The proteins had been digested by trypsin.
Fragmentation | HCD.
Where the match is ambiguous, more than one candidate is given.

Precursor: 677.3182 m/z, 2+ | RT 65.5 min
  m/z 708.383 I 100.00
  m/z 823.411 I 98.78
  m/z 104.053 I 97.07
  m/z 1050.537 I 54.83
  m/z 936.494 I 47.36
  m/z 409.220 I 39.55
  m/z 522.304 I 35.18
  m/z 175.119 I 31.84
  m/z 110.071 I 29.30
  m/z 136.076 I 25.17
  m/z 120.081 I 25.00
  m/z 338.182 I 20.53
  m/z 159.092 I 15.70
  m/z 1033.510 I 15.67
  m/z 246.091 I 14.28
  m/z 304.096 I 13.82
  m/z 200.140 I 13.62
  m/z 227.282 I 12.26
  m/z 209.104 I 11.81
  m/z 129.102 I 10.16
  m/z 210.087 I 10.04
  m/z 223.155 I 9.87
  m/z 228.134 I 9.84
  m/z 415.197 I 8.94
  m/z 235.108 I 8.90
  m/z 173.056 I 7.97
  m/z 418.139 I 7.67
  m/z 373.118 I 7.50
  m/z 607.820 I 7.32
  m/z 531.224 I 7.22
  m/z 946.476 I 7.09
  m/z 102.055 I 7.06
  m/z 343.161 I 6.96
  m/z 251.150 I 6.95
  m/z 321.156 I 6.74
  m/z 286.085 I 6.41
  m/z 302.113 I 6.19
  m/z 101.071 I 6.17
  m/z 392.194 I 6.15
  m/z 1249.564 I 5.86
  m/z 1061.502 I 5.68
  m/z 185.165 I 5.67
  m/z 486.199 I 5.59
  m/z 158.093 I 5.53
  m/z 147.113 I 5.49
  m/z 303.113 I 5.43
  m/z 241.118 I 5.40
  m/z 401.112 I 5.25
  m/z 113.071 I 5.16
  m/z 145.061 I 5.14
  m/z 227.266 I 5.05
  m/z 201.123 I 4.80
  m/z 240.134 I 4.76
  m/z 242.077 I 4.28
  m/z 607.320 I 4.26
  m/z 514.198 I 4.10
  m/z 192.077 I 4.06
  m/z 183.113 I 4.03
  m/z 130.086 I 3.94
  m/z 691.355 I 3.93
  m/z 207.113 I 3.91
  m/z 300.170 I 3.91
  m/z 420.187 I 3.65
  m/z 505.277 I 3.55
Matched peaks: imm. M (104.053), imm. Y (136.076), a2 (145.061), y1-17 (158.093), imm. W (159.092), b2 (173.056), y1 (175.119), int NL-28 (200.140), int AY-28 (207.113), int NL (228.134), int AY (235.108), int MN (246.091), b3-18 (286.085), int WL (300.170), int DW (302.113), int GMN (303.113), b3 (304.096), y2-17 (321.156), y2 (338.182), int NLD (343.161), y3-17 (392.194), b4-17 (401.112), y3 (409.220), int LDW (415.197), b4 (418.139), y4-17 (505.277), b5-17 (514.198), y4 (522.304), b5 (531.224), y5-17 (691.355), y5 (708.383), y6 (823.411), y7 (936.494), y8-17 (1033.510), y8 (1050.537)
Top hit: DGMNLDWLAYR
Certainty: very strong, 99%
Mods: none | Mass error: +2.6 ppm | Intensity explained: 77% | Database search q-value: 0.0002 | Precursor neutral mass: 1352.622 Da | Peptide ends: one end was not made by the enzyme | Order not shown by the fragments: D1-G2